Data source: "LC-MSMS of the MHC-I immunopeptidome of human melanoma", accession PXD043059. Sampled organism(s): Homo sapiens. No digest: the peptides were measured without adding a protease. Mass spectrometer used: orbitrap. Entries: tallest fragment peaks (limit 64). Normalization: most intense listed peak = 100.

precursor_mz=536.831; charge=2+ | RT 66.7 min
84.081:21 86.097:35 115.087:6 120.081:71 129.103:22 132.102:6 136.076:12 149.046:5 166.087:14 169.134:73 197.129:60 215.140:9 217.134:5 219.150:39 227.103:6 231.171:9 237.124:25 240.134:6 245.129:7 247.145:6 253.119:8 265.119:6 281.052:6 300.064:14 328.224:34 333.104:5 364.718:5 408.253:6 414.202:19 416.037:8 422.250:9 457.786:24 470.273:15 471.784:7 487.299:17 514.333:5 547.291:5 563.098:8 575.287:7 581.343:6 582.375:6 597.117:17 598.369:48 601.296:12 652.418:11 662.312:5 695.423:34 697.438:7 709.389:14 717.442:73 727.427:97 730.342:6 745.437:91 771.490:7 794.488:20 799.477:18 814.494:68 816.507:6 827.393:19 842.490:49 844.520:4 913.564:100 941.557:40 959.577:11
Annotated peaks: [(84.081, "imm K-NH3"), (86.097, "imm L/I"), (120.081, "imm F"), (132.102, "y1"), (231.171, "y2"), (328.224, "y3"), (470.273, "b4"), (581.343, "b5-NH3"), (598.369, "b5"), (717.442, "a6"), (727.427, "b6-H2O"), (745.437, "b6"), (814.494, "a7"), (842.490, "b7"), (913.564, "a8"), (941.557, "b8")]
Best candidate: RLAEKFPVI (0.90); alternatively LVARGTFPVL (0.05)
Mods: none
Elemental formula: C51H85N13O12
Share of listed intensity explained: 54%
Species: Homo sapiens
Measured neutral mass: 1071.647 Da
Order taken from the database: R1-E4